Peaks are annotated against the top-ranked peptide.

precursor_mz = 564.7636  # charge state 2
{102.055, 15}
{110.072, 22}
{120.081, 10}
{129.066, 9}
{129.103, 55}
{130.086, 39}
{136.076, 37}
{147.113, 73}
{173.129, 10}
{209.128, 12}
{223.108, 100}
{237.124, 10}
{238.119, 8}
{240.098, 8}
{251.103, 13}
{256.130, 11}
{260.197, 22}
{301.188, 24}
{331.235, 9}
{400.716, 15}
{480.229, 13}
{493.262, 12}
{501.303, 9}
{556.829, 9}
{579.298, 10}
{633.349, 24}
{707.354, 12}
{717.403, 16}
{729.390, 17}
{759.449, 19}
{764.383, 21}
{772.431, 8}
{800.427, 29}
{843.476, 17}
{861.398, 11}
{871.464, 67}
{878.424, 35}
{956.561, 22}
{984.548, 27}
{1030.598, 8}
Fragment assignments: 129.066: internal-GA; 129.103: y1-H2O; 130.086: y1-NH3; 136.076: Imm-Y; 147.113: y1; 223.108: a2; 251.103: b2; 480.229: y4; 579.298: y5; 707.354: y7; 764.383: y8; 861.398: y9-NH3; 878.424: y9
Candidate sequences:
* SYNGGAVMAMK (0.99)
Modifications: none
Explained intensity: 48%
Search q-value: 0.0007
Organism: Mus musculus
Observed mass: 1127.513 Da
Cleavage: one end was not made by the enzyme
Order not shown by the fragments: S1-Y2, G5-A6, M8-M10

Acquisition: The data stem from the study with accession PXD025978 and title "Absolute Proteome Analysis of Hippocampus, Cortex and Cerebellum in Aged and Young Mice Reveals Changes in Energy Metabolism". Organism(s): Mus musculus. Recorded for this sample: strain: C57BL/10J; extract: SDS lysate, MED FASP LysC and trypsin digest. The enzyme used for digestion was trypsin. Instrument: Q Exactive HF (fragmentation by HCD).